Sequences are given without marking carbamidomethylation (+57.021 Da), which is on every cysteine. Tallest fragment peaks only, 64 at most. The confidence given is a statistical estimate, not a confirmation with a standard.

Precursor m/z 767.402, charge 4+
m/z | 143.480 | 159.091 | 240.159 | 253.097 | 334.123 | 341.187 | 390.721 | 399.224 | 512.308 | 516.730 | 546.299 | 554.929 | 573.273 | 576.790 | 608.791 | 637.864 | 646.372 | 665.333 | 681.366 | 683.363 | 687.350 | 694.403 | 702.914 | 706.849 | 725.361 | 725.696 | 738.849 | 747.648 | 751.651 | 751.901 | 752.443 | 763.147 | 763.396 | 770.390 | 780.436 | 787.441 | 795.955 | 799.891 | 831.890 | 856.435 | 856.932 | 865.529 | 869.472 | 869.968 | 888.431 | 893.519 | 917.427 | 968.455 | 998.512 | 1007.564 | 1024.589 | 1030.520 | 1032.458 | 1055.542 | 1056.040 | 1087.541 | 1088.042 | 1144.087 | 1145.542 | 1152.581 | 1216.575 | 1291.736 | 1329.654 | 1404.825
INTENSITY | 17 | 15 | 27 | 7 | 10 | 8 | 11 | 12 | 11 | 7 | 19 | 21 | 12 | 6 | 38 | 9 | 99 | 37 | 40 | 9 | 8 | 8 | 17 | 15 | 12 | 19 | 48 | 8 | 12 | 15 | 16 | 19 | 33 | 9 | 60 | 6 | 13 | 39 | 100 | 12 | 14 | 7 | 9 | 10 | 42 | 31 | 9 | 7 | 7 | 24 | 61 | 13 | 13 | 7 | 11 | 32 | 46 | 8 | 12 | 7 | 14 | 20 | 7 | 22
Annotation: 159.091 = imm. W | 334.123 = int(WM[Oxidation]) | 516.730 = y9^2 | 546.299 = y5 | 554.929 = y14^3 | 573.273 = y10^2 | 576.790 = y11-64^2 | 608.791 = y11^2 | 637.864 = b11-17^2 | 665.333 = y12^2 | 683.363 = y6 | 694.403 = b12-17^2 | 706.849 = y13-64^2 | 738.849 = y13^2 | 763.147 = p-17^4 | 763.396 = p-17^4 isotope | 770.390 = y7 | 795.955 = b13^2 | 799.891 = y14-64^2 | 831.890 = y14^2 | 856.435 = y15-64^2 | 856.932 = y15-64^2 isotope | 869.472 = b14^2 | 869.968 = b14^2 isotope | 888.431 = y15^2 | 917.427 = y8 | 968.455 = y9-64 | 1032.458 = y9 | 1145.542 = y10 | 1152.581 = y11-64 | 1216.575 = y11 | 1329.654 = y12
Putative IDs:
#1 RRPIEANVINKLWM[Oxidation]IALDM[Oxidation]SHGINSR [90%]
Elemental formula: C132H220N42O38S2
Explained intensity: 47%
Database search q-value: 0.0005
Protein: Condensin complex subunit 1 (dpy-28, Q9U2M1)
Organism: Caenorhabditis elegans

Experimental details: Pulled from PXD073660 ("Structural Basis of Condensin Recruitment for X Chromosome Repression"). Sample source (organism): Caenorhabditis elegans. Conditions of this sample: treatment: BS3 cross-linking; dose: 0.5 mM BS3; extract: in-gel trypsin digest of cross-linked bands. Digestion of the proteins employed trypsin. The measurements were made on Orbitrap Ascend.